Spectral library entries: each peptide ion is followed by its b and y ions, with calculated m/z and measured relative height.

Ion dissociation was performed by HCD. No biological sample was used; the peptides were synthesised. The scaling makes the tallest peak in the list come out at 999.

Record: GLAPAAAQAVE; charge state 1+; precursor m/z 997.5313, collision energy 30
148.060 106 y1
171.113 121 b2
242.150 242 b3
339.203 257 b4
410.240 439 b5
446.225 257 y4
481.277 999 b6
517.262 136 y5
552.314 560 b7
680.373 757 b8
751.410 711 b9
756.389 757 y8
827.426 136 y9
850.478 348 b10

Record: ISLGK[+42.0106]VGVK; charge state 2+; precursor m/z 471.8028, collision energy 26
147.113 40 y1
201.123 370 b2
246.181 20 y2
303.203 90 y3
371.745 280 y7 2+
402.271 80 y4
415.261 50 y8 2+
541.334 10 b5
572.377 60 y5
629.398 629 y6
742.482 829 y7
829.514 999 y8

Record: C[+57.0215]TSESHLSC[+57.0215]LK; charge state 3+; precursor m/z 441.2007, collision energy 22
147.113 50 y1
262.086 110 b2
351.629 80 b6 2+
379.205 60 y6 2+
408.171 20 b7 2+
420.228 10 y3
422.721 240 y7 2+
487.242 70 y8 2+
507.260 140 y4
530.758 999 y9 2+
581.282 340 y10 2+
620.344 140 y5
757.403 10 y6
844.435 30 y7

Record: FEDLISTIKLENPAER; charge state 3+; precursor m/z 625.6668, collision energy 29
175.119 30 y1
277.118 210 b2
392.145 240 b3
472.251 60 y4
478.762 70 y8 2+
505.229 90 b4
535.304 50 y9 2+
585.828 80 y10 2+
586.294 80 y5
618.313 20 b5
629.344 500 y11 2+
685.886 440 y12 2+
715.337 110 y6
742.428 210 y13 2+
799.941 999 y14 2+
828.421 160 y7
864.462 290 y15 2+
956.516 130 y8
1069.600 50 y9
1170.648 20 y10
1257.680 50 y11

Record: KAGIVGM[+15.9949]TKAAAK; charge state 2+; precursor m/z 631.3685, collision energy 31
147.113 540 y1
200.139 297 b2
218.150 486 y2
257.161 121 b3
289.187 297 y3
360.224 324 y4
370.245 648 b4
397.215 40 y8 2+
446.750 135 y9 2+
469.313 607 b5
487.279 135 b10 2+
488.319 94 y5
503.292 54 y10 2+
522.797 283 b11 2+
526.335 216 b6
531.802 783 y11 2+
558.316 418 b12 2+
567.321 999 y12 2+
589.367 121 y6
673.370 67 b7
736.402 81 y7
774.418 121 b8
793.424 904 y8
892.492 999 y9
902.513 108 b9
973.550 148 b10
1005.576 81 y10
1044.587 216 b11
1062.598 459 y11
1115.624 202 b12
1133.635 378 y12

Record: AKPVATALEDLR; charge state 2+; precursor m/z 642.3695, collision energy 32
175.119 50 y1
200.139 200 b2
288.203 569 y2
396.261 20 b4
403.230 40 y3
467.298 20 b5
532.273 70 y4
542.803 619 y10 2+
606.851 60 y11 2+
645.357 140 y5
716.394 190 y6
817.441 350 y7
888.479 859 y8
987.547 220 y9
996.536 40 b10
1084.600 999 y10